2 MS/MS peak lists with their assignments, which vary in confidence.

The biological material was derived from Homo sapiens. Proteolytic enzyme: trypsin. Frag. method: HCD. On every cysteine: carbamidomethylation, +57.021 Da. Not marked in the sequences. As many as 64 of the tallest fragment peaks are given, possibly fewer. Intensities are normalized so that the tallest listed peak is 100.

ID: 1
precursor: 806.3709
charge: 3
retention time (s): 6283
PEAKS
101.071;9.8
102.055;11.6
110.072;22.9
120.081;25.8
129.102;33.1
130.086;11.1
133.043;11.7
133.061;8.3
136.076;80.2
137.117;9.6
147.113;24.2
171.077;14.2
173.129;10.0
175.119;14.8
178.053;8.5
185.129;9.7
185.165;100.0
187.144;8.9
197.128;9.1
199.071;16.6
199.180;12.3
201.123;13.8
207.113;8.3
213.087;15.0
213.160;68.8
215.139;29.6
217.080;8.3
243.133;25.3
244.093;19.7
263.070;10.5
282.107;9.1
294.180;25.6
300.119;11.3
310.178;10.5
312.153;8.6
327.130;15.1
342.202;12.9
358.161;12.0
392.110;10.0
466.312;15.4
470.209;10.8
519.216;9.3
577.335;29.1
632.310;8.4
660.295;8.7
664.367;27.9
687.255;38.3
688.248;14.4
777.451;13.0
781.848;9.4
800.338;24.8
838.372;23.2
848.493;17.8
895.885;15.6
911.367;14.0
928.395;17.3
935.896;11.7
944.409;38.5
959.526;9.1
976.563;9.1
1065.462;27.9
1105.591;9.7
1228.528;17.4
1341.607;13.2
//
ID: VLESTPN[Deamidated]NGYLYHQIGCCYK (confidence 0.70); else VLESTPNN[Deamidated]GYLYHQIGCCYK (confidence 0.30)
Localization is not certain.
Fragment assignments for the first candidate:
ion	m/z
a2	185.165
imm(Y)	136.076
b2	213.160
y15^2	944.409
y5	687.255
y1-18	129.102
int. LE-28	215.139
y8	1065.462
int. LE	243.133
y6	800.338
y1	147.113
y13^2	838.372
imm(H)	110.072
y9	1228.528
y7	928.395
int. ES-18	199.071
y14^2	895.885
int. PN[Deamidated]N	327.130
int. PN[Deamidated]	213.087
y7-17	911.367
y10	1341.607
b3	342.202
imm(C(cam))	133.043
y15-17^2	935.896
imm(E)	102.055
y1-17	130.086
y3	470.209
y2	310.178
imm(Q)	101.071
int. PN[Deamidated]NGYL	660.295
int. ES	217.080

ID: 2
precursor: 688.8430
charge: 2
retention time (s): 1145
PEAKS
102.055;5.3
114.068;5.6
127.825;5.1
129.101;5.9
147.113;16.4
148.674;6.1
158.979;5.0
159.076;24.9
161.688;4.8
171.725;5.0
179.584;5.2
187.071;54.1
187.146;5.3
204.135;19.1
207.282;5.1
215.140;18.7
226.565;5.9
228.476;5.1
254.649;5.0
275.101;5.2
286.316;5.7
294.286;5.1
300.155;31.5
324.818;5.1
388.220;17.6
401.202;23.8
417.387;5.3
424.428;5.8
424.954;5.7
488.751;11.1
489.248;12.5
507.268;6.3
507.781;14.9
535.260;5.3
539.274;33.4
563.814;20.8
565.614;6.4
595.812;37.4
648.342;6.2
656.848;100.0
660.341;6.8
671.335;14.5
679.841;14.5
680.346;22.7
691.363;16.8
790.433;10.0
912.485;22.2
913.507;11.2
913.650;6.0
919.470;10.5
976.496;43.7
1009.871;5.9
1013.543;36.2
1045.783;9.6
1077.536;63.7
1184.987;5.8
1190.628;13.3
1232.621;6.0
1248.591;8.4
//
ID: GEITGEVRM[Oxidation]PSGK (confidence 0.50); else GELTGEVRM[Oxidation]PSGK (confidence 0.50)
These differ only by I and L, which have the same mass.
Fragment assignments for the first candidate:
ion	m/z
precursor-64^2	656.848
y10	1077.536
b2	187.071
y9	976.496
y11^2	595.812
y10-64	1013.543
y10^2	539.274
b3	300.155
a2	159.076
b4	401.202
precursor-18^2+i	680.346
y11-64^2	563.814
y2	204.135
int. IT	215.140
y4	388.220
y6	691.363
y1	147.113
precursor-18^2	679.841
y11	1190.628
y9^2	488.751
y8	919.470
y7	790.433
y12^2	660.341
y1-18	129.101
y5	535.260
imm(E)	102.055
int. IT-28	187.146